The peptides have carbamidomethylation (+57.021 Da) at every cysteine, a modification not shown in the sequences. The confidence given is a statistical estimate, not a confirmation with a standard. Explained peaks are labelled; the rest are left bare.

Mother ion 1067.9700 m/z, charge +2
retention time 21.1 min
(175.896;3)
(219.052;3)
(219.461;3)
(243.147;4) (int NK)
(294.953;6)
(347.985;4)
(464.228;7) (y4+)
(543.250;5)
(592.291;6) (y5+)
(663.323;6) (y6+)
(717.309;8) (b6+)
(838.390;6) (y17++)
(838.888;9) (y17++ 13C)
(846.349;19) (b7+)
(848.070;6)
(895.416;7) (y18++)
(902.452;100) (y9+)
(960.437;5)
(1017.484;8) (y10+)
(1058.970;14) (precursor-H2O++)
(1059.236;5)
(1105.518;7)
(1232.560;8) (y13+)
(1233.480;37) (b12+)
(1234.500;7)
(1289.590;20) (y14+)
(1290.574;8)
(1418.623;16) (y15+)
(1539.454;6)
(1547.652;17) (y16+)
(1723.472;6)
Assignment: SEENKEEGGASDPAAAQGMTR, 0.99
Mass error: +1.0 ppm
Explained intensity: 80%
Backbone bonds with an ion: 11 of 20
Protein: Complexin-4 (CPLX4, Q7Z7G2)
Location: 22-42
Precursor neutral mass: 2133.925 Da
Residues the ladder does not order: S1-E3, G9-S11, P13-A15, G18-R21

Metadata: organism=Homo sapiens. These are HCD spectra.